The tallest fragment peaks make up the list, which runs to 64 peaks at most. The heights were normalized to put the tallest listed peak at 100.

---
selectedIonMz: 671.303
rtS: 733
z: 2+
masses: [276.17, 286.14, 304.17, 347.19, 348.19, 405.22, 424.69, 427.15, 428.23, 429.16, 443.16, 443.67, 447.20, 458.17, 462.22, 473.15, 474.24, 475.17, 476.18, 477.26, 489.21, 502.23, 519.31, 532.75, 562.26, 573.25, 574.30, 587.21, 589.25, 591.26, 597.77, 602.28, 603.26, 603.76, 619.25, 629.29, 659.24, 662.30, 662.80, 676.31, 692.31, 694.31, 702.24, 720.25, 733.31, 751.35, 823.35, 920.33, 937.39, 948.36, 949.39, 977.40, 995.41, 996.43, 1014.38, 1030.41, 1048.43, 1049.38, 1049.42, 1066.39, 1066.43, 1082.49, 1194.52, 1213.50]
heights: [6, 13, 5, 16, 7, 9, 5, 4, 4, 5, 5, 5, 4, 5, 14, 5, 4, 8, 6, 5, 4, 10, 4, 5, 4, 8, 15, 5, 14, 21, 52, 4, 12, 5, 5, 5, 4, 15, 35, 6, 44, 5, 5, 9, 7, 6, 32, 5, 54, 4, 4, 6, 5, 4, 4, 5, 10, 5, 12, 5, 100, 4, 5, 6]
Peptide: FKP[Oxidation]NM[Oxidation]TEDEAK
Assignment confidence: more likely than not
Runners-up: none in contention
Neutral mass: 1340.591 Da
Fragment ions:
276.17 → b2
347.19 → y3
462.22 → y4
475.17 → internal TEDE
476.18 → internal P[Oxidation]NM[Oxidation]T
489.21 → b8-H2O²⁺
573.25 → y5-H2O
589.25 → b10-H2O²⁺
591.26 → y5
597.77 → y10²⁺
662.30 → parent-H2O²⁺
662.80 → parent-NH3²⁺
692.31 → y6
720.25 → internal P[Oxidation]NM[Oxidation]TED
751.35 → b6
977.40 → b8-H2O
995.41 → b8
1048.43 → y9-H2O
1049.42 → y9-NH3
1066.43 → y9
1194.52 → y10

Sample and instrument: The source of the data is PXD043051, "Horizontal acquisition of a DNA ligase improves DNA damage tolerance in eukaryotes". Sample organism: Adineta vaga. Recorded for this sample: material: whole animal soluble protein extract. Proteins were subjected to digestion with trypsin. Spectra were acquired on timsTOF Pro.